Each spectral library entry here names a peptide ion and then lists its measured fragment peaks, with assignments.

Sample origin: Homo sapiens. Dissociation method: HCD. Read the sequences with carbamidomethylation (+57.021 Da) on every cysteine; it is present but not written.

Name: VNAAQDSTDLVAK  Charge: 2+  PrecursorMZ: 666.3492
214.120: 100.0 <b2>
285.157: 73.9 <b3>
848.439: 58.9 <y8>
1047.537: 44.9 <y10>
1118.575: 43.9 <y11>
976.500: 43.8 <y9>
311.172: 35.0
218.151: 30.8 <y2>
849.419: 30.3
733.412: 29.9 <y7>
959.475: 27.7 <y9-NH3>
186.089: 25.7 <int(NA)>
734.389: 24.2
169.098: 18.7
980.448: 16.9
257.127: 16.2 <int(NAA)>
147.114: 15.2 <y1>
430.304: 14.4 <y4>
129.103: 14.0 <y1-H2O>
356.196: 13.9 <b4>
101.072: 13.1 <Q immonium>
136.077: 12.7
258.126: 12.7
175.120: 11.1
339.168: 10.8 <b4-NH3>
646.381: 10.8 <y6>
197.093: 10.7 <b2-NH3>
120.082: 10.6
317.221: 10.3 <y3>
186.125: 9.7 <a2>
242.151: 9.3
158.094: 9.0 <int(NA-CO)>
352.153: 8.5
130.087: 8.4 <y1-NH3>
479.746: 8.3 <y9-H2O++>
431.237: 7.9
633.334: 5.2
200.104: 5.0 <int(AQ)>
328.198: 5.0 <a4>
1243.580: 5.0
Est. probability: 99%